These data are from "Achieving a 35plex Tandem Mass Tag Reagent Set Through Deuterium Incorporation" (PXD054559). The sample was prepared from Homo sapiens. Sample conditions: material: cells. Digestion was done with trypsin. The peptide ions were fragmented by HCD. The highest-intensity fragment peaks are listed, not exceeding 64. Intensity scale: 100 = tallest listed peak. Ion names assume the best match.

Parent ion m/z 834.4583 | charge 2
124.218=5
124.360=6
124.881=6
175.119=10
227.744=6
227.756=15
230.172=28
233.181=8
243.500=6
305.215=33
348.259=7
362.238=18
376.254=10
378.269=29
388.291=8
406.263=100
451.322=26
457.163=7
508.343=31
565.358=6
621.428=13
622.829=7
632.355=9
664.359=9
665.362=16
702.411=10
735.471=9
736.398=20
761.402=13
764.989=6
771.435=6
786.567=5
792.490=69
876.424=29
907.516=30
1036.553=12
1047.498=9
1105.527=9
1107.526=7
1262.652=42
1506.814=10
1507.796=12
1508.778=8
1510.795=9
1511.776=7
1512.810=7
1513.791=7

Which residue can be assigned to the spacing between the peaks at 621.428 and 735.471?
The spacing comes out at 114.043. That corresponds to asparagine (N), residue mass 114.043.

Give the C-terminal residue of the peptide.
Lysine, i.e. K.

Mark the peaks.
y1 at 451.322, y2 at 508.343, y3 at 621.428, y4 at 735.471, y5 at 792.490, y6 at 907.516, y7 at 1036.553, y9 at 1262.652, b1 at 406.263, b3 at 632.355, b4 at 761.402, b5 at 876.424, b7 at 1047.498, y9-H2O^2 at 622.829, a1 at 378.269, intact tag at 305.215

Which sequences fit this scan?
(tmtpro)-TPEEN(deam)GNLGK(tmtpro), very strong, 99%

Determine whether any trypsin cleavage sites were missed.
No, none.

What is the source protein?
Zinc finger MYM-type protein 3 (ZMYM3, Q14202), residues 795 to 804.

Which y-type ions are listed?
y1, y2, y3, y4, y5, y6, y7 and y9.